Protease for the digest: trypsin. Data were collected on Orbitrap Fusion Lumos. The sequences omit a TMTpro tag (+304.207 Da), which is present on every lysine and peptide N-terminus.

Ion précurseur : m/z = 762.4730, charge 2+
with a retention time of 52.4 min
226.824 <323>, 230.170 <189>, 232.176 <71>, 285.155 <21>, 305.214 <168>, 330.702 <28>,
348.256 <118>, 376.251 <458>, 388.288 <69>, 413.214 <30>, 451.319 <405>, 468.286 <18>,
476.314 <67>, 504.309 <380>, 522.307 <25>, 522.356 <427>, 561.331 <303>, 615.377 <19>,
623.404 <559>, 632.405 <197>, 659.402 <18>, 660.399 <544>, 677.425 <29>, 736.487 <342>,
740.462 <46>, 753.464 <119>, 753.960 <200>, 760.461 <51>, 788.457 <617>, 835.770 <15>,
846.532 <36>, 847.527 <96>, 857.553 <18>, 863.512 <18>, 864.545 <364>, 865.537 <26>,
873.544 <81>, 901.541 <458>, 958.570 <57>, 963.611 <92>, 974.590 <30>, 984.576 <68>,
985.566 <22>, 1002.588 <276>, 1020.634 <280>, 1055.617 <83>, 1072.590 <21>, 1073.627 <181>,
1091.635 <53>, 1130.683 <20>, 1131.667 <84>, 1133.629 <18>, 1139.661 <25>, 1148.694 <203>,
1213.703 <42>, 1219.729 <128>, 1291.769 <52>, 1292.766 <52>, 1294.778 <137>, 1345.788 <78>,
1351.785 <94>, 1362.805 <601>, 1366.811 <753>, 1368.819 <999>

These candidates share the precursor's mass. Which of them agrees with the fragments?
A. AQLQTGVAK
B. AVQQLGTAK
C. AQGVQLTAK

Answer: C
The b and y ion matches total 8 for A, 8 for B and 16 for C.

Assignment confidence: 0.99
Assignments: 451.319 y1, 522.356 y2, 623.404 y3, 736.487 y4, 864.545 y5, 963.611 y6, 1020.634 y7, 1148.694 y8, 376.251 b1, 504.309 b2, 561.331 b3, 660.399 b4, 788.457 b5, 901.541 b6, 1002.588 b7, 1073.627 b8, 846.532 y5-H2O, 847.527 y5-NH3, 1130.683 y8-H2O, 1131.667 y8-NH3, 984.576 b7-H2O, 985.566 b7-NH3, 1055.617 b8-H2O, 348.256 a1, 476.314 a2, 632.405 a4, 760.461 a5, 873.544 a6, 974.590 a7, 753.464 parent-H2O++, 753.960 parent-NH3++, 285.155 internal QGV, 413.214 internal QGVQ, 305.214 cleaved tag